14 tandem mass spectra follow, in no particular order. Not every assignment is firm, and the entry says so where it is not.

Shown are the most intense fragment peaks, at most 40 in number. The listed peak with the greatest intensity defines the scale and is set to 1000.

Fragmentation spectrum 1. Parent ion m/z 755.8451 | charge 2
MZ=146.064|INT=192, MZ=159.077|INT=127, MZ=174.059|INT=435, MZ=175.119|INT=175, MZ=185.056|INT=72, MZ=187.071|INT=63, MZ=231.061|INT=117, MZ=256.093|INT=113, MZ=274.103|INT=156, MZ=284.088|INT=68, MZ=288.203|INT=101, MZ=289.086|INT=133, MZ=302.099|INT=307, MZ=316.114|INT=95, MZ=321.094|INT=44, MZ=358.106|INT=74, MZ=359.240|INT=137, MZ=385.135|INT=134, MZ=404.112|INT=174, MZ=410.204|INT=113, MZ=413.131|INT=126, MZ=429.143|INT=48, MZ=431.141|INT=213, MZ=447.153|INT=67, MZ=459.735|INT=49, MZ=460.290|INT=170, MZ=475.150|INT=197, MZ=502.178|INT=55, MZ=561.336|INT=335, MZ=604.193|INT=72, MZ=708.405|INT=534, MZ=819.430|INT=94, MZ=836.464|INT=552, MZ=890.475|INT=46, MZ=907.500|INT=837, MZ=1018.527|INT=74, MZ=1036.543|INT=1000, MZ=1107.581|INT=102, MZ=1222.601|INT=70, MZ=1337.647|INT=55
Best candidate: [Carbamyl]-MDNAEAQFTTALR
Posterior probability: 0.90
Calculated monoisotopic mass: 1509.6882 Da
Cleavages seen: 10 of 12
Protein match: MAU2 chromatid cohesion factor homolog (MAU2, Q9Y6X3)
Peak labels: y1 = 175.119, y2 = 288.203, y3 = 359.240, y4 = 460.290, y5 = 561.336, y6 = 708.405, y7-NH3 = 819.430, y7 = 836.464, y8-NH3 = 890.475, y8 = 907.500, y9-H2O = 1018.527, y9 = 1036.543, y10 = 1107.581

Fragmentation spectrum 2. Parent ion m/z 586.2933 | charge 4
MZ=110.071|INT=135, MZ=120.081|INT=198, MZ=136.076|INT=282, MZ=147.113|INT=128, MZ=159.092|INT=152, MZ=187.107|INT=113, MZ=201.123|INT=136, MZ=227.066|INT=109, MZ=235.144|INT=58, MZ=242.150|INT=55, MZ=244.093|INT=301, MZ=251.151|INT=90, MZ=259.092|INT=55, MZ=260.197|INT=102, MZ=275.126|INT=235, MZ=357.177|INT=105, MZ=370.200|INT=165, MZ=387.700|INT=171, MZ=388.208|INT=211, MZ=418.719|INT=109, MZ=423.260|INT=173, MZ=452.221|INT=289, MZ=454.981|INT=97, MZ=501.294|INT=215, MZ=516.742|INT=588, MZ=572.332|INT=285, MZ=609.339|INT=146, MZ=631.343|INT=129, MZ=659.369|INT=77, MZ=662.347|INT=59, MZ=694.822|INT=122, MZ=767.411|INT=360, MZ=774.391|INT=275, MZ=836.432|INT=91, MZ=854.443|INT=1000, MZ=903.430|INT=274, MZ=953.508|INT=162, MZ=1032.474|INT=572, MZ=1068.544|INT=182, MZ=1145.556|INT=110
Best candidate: HHLLASDEEIQDVSGTWYLK isolated at M+1
Posterior probability: 0.90
Calculated monoisotopic mass: 2340.1386 Da
Cleavages seen: 17 of 19
Peak labels: imm(H) = 110.071, imm(Y) = 136.076, y1 = 147.113, imm(W) = 159.092, internal-VS = 187.107, internal-IQ = 242.150, internal-QD = 244.093, b4(2+) = 251.151, internal-EE = 259.092, y2 = 260.197, b2 = 275.126, internal-IQD = 357.177, b3-H2O = 370.200, b7(2+) = 387.700, b3 = 388.208, y7-H2O(2+) = 418.719, y3 = 423.260, b8(2+) = 452.221, b4 = 501.294, b9(2+) = 516.742, b5 = 572.332, y4 = 609.339, b6 = 659.369, b12(2+) = 694.822, y6 = 767.411, b7 = 774.391, y7-H2O = 836.432, y7 = 854.443, b8 = 903.430, y8 = 953.508, b9 = 1032.474, y9 = 1068.544, b10 = 1145.556

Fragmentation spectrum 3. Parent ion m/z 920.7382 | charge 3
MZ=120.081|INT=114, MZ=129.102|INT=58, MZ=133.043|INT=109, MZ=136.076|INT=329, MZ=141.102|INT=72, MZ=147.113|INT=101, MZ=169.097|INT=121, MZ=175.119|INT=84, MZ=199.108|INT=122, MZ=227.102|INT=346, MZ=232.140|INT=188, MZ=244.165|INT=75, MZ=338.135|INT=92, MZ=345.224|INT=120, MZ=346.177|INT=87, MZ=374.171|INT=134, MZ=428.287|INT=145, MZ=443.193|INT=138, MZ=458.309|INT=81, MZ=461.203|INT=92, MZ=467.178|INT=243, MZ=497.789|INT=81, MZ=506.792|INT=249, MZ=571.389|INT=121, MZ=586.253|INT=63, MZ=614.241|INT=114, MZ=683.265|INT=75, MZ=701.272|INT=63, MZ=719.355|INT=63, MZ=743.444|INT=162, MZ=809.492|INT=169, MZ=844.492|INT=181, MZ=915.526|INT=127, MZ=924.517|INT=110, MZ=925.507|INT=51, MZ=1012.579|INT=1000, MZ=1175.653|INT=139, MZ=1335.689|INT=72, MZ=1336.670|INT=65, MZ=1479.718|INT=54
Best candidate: [Gln->pyro-Glu]-QEPEFSYGC[Carbamidomethyl]AEGSC[Carbamidomethyl]YPATGDLLIGR
Posterior probability: 0.99
Calculated monoisotopic mass: 2759.1843 Da
Cleavages seen: 16 of 24
Protein match: Laminin subunit beta-1 (LAMB1, P07942)
Peak labels: imm(F) = 120.081, imm(C(cam)) = 133.043, imm(Y) = 136.076, internal-PA-CO = 141.102, internal-PA = 169.097, y1 = 175.119, internal-EP-CO = 199.108, internal-EP = 227.102, y2 = 232.140, b3 = 338.135, y3 = 345.224, internal-PEF = 374.171, y4 = 458.309, internal-PEFS = 461.203, b4 = 467.178, y10-H2O(2+) = 497.789, y10(2+) = 506.792, y5 = 571.389, a5 = 586.253, b5 = 614.241, b6-H2O = 683.265, b6 = 701.272, y7 = 743.444, y8 = 844.492, y9 = 915.526, y10 = 1012.579, y11 = 1175.653, y12 = 1335.689, y14 = 1479.718

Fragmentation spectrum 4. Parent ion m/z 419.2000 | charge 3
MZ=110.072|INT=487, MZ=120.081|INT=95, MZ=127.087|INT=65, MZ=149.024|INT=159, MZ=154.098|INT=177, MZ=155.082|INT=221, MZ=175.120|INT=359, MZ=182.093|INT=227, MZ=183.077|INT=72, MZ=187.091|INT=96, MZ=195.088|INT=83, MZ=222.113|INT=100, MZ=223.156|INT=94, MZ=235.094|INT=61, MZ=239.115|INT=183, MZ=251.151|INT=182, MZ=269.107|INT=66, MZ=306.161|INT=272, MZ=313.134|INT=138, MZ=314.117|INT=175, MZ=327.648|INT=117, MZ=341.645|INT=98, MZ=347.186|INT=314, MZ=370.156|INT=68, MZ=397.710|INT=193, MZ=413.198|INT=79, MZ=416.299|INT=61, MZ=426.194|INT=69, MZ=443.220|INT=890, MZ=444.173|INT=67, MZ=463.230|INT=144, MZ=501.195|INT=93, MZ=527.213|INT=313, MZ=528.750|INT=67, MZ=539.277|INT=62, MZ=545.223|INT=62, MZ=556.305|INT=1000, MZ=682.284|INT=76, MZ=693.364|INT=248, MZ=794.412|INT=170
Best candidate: QAMMTHLHMR
Posterior probability: 0.99
Calculated monoisotopic mass: 1254.5784 Da
Cleavages seen: 8 of 9
Protein match: Forkhead box protein P2 (FOXP2, O15409)
Peak labels: imm(H) = 110.072, y1 = 175.120, b2-H2O = 182.093, b2-NH3 = 183.077, y3(2+) = 222.113, internal-HL-CO = 223.156, internal-TH = 239.115, internal-HL = 251.151, internal-HM = 269.107, y2 = 306.161, b3-H2O = 313.134, b3-NH3 = 314.117, b6-H2O(2+) = 341.645, y5(2+) = 347.186, internal-MTH = 370.156, y6(2+) = 397.710, p-H2O(3+) = 413.198, y3-NH3 = 426.194, y3 = 443.220, b4-H2O = 444.173, y7(2+) = 463.230, internal-MMTH = 501.195, y8(2+) = 528.750, y4-NH3 = 539.277, b5-H2O = 545.223, y4 = 556.305, b6-H2O = 682.284, y5 = 693.364, y6 = 794.412

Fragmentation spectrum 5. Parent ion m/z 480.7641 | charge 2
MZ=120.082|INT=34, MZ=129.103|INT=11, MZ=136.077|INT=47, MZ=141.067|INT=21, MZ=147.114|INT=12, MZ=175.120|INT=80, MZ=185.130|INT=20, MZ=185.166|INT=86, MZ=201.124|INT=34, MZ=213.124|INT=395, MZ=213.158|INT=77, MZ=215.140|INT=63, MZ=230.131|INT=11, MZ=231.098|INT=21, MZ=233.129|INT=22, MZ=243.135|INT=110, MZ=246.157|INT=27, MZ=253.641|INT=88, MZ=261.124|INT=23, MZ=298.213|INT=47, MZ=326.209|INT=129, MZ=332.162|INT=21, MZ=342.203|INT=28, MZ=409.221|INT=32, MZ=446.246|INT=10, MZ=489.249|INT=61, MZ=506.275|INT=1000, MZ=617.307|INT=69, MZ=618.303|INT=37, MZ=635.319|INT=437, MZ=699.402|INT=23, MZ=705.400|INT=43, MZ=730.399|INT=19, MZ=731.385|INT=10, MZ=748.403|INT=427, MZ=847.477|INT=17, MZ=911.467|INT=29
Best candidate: [Acetyl]-AVLEPYAR
Posterior probability: 0.99
Calculated monoisotopic mass: 959.5076 Da
Cleavages seen: 7 of 7
Protein match: Tribbles homolog 3 (TRIB3, Q96RU7)
Peak labels: imm(Y) = 136.077, y1 = 175.120, a2 = 185.130, b2 = 213.124, internal-LE-CO = 215.140, internal-PY-CO = 233.129, internal-LE = 243.135, y2 = 246.157, y4(2+) = 253.641, internal-PY = 261.124, a3 = 298.213, b3 = 326.209, internal-PYA = 332.162, internal-VLE = 342.203, y3 = 409.221, y4-NH3 = 489.249, y4 = 506.275, y5-H2O = 617.307, y5 = 635.319, y6 = 748.403, y7 = 847.477

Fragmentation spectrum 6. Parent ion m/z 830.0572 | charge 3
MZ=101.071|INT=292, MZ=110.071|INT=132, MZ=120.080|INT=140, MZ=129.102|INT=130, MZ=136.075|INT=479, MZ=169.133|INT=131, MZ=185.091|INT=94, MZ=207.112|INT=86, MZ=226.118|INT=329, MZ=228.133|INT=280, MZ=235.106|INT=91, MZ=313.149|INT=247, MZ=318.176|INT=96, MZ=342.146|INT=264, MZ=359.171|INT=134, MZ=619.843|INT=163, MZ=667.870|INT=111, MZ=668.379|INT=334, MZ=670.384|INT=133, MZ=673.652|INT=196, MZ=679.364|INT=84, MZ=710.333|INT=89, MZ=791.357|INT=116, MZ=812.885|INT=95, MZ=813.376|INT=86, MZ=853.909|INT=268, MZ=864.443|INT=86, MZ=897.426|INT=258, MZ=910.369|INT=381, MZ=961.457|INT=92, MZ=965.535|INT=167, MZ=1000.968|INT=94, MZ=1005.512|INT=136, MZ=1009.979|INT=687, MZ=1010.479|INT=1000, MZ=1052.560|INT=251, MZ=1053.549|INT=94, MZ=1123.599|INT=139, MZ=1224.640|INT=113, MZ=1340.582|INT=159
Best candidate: [Gln->pyro-Glu]-QMVQPQSPVAVSQSKPGC[Carbamidomethyl]YDNGK
Posterior probability: 0.90
Calculated monoisotopic mass: 2487.1522 Da
Cleavages seen: 8 of 22
Protein match: Fibronectin (FN1, P02751)
Peak labels: imm(Q) = 101.071, y1-H2O = 129.102, imm(Y) = 136.075, internal-PQS = 313.149, y3 = 318.176, b3 = 342.146, internal-MVQ = 359.171, y16(2+) = 853.909, y17(2+) = 897.426, y8 = 910.369, y18(2+) = 961.457, y19-H2O(2+) = 1000.968, y19(2+) = 1009.979, y19(2+) 13C = 1010.479, y12 = 1340.582

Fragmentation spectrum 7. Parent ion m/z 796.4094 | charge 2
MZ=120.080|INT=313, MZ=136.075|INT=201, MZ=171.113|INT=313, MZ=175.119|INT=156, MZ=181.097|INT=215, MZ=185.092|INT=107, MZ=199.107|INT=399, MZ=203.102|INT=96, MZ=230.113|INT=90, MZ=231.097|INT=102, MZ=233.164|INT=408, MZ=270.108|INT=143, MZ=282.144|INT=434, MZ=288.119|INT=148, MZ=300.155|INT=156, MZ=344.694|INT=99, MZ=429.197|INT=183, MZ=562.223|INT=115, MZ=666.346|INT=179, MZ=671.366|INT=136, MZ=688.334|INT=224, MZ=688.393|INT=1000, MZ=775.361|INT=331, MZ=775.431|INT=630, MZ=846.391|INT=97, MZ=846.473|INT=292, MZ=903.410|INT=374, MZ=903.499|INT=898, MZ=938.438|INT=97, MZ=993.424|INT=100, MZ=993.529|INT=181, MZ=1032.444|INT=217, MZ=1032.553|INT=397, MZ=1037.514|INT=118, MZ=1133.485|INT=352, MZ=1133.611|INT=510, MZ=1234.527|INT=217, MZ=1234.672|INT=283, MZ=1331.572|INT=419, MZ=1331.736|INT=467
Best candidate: FIPTTEGASPPFTAR
Posterior probability: 0.60
Next best: none of these - 0.40
Peak labels: imm(F) = 120.080, y1 = 175.119, a2 = 233.164, y13(2+) = 666.346

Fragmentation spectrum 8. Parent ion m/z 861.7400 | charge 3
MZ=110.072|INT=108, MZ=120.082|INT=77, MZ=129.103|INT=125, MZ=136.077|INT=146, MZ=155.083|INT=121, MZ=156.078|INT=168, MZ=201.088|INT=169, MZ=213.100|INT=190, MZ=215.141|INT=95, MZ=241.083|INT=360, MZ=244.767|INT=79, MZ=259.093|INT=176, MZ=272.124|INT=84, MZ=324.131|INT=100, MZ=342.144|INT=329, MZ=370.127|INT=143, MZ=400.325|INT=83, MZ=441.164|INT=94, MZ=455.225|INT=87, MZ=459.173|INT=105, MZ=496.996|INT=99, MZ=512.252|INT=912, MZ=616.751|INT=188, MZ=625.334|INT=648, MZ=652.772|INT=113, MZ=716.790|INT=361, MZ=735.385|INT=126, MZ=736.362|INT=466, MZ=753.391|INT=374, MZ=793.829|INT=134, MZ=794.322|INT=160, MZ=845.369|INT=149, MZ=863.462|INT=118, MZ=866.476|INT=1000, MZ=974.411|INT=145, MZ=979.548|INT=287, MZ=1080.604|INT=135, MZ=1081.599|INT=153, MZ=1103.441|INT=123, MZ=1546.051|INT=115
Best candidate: EEEAKEEEEEAEATLLQLGLEGH
Posterior probability: 0.99
Calculated monoisotopic mass: 2582.1872 Da
Cleavages seen: 16 of 22
Protein match: Paraneoplastic antigen Ma1 (PNMA1, Q8ND90)
Peak labels: imm(H) = 110.072, y1 = 156.078, internal-EA = 201.088, y2 = 213.100, internal-TL = 215.141, b2-H2O = 241.083, b2 = 259.093, internal-AEA = 272.124, y3-H2O = 324.131, y3 = 342.144, b3-H2O = 370.127, b4-H2O = 441.164, y4 = 455.225, b4 = 459.173, y5 = 512.252, b10(2+) = 616.751, y6 = 625.334, b12(2+) = 716.790, y7-H2O = 735.385, y7-NH3 = 736.362, y7 = 753.391, b14-H2O(2+) = 793.829, b14-NH3(2+) = 794.322, y8 = 866.476, b8 = 974.411, y9 = 979.548, y10 = 1080.604, y10 13C = 1081.599, b9 = 1103.441

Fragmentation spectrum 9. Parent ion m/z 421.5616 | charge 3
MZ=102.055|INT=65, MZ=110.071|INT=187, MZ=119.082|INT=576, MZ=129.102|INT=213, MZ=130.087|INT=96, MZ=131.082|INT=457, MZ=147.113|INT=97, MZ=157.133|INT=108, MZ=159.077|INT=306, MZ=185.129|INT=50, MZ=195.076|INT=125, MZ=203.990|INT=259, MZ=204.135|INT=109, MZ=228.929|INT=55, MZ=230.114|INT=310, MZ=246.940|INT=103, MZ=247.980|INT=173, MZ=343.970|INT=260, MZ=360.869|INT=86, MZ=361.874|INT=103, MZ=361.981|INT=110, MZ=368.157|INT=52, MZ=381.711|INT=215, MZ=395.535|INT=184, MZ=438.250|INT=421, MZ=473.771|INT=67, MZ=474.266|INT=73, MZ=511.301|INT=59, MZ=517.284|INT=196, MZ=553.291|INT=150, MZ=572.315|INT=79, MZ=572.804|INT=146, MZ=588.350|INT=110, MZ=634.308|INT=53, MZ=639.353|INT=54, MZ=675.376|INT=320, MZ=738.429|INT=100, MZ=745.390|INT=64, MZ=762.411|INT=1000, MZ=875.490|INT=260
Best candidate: TQSALSSSRPTK
Posterior probability: 0.99
Calculated monoisotopic mass: 1261.6626 Da
Cleavages seen: 7 of 11
Protein match: Coatomer subunit beta (COPB1, P53618)
Peak labels: y1-H2O = 129.102, y1-NH3 = 130.087, internal-SA-CO = 131.082, y1 = 147.113, internal-AL-CO = 157.133, internal-SA = 159.077, internal-AL = 185.129, b2 = 230.114, y7(2+) = 381.711, y8(2+) = 438.250, y9(2+) = 473.771, y10(2+) = 517.284, y11-H2O(2+) = 572.315, y11-NH3(2+) = 572.804, y5 = 588.350, y6 = 675.376, y7-NH3 = 745.390, y7 = 762.411, y8 = 875.490

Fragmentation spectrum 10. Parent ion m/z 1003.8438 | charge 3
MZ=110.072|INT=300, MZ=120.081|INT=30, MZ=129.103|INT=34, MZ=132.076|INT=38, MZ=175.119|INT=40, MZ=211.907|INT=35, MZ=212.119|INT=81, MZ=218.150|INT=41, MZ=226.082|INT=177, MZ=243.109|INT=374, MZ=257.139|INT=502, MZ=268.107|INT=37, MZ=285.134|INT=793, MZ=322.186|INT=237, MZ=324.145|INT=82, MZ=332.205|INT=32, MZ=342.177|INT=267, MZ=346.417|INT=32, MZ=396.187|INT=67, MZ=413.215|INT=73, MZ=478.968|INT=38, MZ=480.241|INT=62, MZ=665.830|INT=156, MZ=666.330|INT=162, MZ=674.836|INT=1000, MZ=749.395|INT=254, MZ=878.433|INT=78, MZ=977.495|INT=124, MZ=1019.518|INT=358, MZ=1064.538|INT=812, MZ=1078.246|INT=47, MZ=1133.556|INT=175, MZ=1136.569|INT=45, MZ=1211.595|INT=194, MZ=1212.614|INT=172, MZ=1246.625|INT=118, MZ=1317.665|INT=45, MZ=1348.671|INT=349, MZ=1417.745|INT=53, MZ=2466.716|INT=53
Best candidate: KSLTINWEDYLAVKHFSVEGQLEFR
Posterior probability: 0.90
Calculated monoisotopic mass: 3008.5396 Da
Cleavages seen: 9 of 24
Protein match: Putative heat shock protein HSP 90-alpha A4 (HSP90AA4P, Q58FG1)
Peak labels: imm(H) = 110.072, imm(F) = 120.081, y1 = 175.119, internal-HF-CO = 257.139, internal-HF = 285.134, y2 = 322.186, y11-H2O(2+) = 665.830, y11-NH3(2+) = 666.330, y11(2+) = 674.836, y6 = 749.395, y7 = 878.433, y8 = 977.495, y17(2+) = 1019.518, y9 = 1064.538, y10 = 1211.595, y11 = 1348.671

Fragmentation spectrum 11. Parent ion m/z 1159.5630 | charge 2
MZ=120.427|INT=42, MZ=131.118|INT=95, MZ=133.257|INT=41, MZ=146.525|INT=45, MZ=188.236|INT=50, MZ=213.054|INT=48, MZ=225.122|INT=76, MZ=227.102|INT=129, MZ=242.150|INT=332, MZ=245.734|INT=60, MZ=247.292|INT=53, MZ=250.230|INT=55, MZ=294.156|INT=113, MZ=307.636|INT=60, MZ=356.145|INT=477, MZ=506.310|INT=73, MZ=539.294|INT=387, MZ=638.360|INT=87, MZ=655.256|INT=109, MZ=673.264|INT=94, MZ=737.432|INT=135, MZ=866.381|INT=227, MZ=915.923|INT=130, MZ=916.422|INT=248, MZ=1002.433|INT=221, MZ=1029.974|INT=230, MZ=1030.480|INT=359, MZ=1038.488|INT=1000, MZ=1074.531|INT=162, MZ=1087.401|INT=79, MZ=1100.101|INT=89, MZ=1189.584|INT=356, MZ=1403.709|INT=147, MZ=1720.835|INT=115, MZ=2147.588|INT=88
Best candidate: LQPEESTETLDSSYVVGHVLN isolated at M+1
Posterior probability: 0.90
Calculated monoisotopic mass: 2316.1121 Da
Cleavages seen: 7 of 20
Protein match: Spindle and centriole-associated protein 1 (SPICE1, Q8N0Z3)
Peak labels: b2-NH3 = 225.122, internal-PE = 227.102, b2 = 242.150, internal-VGH = 294.156, internal-PEE = 356.145, y5 = 539.294, y6 = 638.360, internal-PEESTE = 673.264, y7 = 737.432, y19-NH3(2+) = 1029.974, y19-NH3(2+) 13C = 1030.480, y19(2+) = 1038.488, y11 = 1189.584, y13 = 1403.709, y16 = 1720.835

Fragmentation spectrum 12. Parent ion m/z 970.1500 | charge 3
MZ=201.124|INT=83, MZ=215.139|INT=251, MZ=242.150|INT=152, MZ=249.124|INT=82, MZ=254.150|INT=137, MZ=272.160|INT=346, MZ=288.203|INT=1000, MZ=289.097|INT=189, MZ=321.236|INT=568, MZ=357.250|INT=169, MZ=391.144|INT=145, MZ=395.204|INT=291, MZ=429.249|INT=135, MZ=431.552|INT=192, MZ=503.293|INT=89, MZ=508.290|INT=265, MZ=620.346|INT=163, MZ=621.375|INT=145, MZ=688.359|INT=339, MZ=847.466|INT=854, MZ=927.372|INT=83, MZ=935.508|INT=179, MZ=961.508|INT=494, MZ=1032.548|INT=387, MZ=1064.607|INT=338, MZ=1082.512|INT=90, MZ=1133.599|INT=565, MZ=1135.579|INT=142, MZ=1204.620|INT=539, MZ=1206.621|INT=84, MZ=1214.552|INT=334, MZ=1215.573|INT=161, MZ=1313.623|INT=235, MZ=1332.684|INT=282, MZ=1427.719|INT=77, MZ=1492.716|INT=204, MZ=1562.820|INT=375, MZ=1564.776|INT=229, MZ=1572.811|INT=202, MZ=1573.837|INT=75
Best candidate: [Acetyl]-QTVQEGERVVFTC[Carbamidomethyl]QATANPEILGYR
Posterior probability: 0.90
Calculated monoisotopic mass: 2907.4185 Da
Cleavages seen: 10 of 24
Protein match: Kin of IRRE-like protein 1 (KIRREL1, Q96J84)
Peak labels: y3 = 395.204, y4 = 508.290, y5 = 621.375, y7 = 847.466, y8 = 961.508, y9 = 1032.548, y10 = 1133.599, y11 = 1204.620, y12 = 1332.684, y13 = 1492.716

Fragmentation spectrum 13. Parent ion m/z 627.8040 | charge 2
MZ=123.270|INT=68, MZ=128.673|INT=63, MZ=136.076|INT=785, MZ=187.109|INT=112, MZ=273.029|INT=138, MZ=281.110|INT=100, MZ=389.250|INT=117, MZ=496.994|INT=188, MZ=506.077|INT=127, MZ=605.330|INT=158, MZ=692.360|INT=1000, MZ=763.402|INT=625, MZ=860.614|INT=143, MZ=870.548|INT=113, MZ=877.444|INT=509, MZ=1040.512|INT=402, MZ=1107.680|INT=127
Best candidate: VDYNASSETLR
Posterior probability: 0.99
Calculated monoisotopic mass: 1253.5888 Da
Cleavages seen: 6 of 10
Protein match: V-set domain-containing T-cell activation inhibitor 1 (VTCN1, Q7Z7D3)
Peak labels: imm(Y) = 136.076, a2 = 187.109, y3 = 389.250, y5 = 605.330, y6 = 692.360, y7 = 763.402, y8 = 877.444, y9 = 1040.512

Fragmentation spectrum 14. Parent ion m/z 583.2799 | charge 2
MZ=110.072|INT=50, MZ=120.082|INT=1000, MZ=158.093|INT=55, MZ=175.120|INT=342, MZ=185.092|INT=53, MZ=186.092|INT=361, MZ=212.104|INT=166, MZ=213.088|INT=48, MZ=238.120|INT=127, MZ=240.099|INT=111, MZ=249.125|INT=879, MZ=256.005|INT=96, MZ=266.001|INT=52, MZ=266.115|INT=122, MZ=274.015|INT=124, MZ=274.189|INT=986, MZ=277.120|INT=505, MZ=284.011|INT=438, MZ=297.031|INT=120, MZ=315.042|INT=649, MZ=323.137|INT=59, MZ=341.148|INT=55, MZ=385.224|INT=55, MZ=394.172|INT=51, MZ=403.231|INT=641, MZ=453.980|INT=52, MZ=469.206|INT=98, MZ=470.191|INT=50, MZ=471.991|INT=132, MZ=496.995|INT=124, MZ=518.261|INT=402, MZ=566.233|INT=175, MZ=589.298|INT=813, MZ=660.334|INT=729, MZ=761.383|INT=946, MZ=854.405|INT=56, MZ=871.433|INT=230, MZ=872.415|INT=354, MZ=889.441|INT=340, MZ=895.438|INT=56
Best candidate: FEQTAADEVR
Posterior probability: 0.99
Calculated monoisotopic mass: 1164.5411 Da
Cleavages seen: 8 of 9
Protein match: tRNA (guanine(6)-N(2))-methyltransferase THUMP3 (THUMPD3, Q9BV44)
Peak labels: imm(F) = 120.082, y1-NH3 = 158.093, y1 = 175.120, a2 = 249.125, y2 = 274.189, b2 = 277.120, y3-H2O = 385.224, y3 = 403.231, y4 = 518.261, y5 = 589.298, y6 = 660.334, y7 = 761.383, y8-H2O = 871.433, y8-NH3 = 872.415, y8 = 889.441

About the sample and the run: The biological source of the sample is Homo sapiens. Fragmentation technique: HCD.